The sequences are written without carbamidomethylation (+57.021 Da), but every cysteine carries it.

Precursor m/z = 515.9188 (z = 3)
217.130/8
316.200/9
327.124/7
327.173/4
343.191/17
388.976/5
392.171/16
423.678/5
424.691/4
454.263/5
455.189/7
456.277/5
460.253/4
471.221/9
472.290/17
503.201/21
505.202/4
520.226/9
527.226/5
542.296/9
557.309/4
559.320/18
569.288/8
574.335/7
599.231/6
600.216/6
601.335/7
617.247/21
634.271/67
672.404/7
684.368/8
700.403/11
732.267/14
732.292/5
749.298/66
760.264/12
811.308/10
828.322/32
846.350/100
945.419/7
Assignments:
mz,ion
392.171,y3 +CGR
520.226,y4 +Q
634.271,y5 +N
749.298,y6 +D
846.350,y7 +P
423.678,y7++
945.419,y8 +V
454.263,b4
601.335,b5 +F
700.403,b6 +V
503.201,y4-NH3
617.247,y5-NH3
732.267,y6-NH3
569.288,b10-NH3++
672.404,a6
455.189,internal PDNQ
472.290,internal KPFV
Proposed peptides:
  IDKPFVPDNQCGR (secure)
Mods: only the fixed ones
Formula: C66H104N20O21S
Monoisotopic mass: 1544.7406 Da
Error: -3.9 ppm
Explained intensity: 66%
Bonds covered: 7 of 12
Residues whose order the peaks leave open: I1-P4, C11-R13

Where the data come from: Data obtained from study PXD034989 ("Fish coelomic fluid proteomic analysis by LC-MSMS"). Protein cleavage by trypsin. Instrument of acquisition: timsTOF Pro.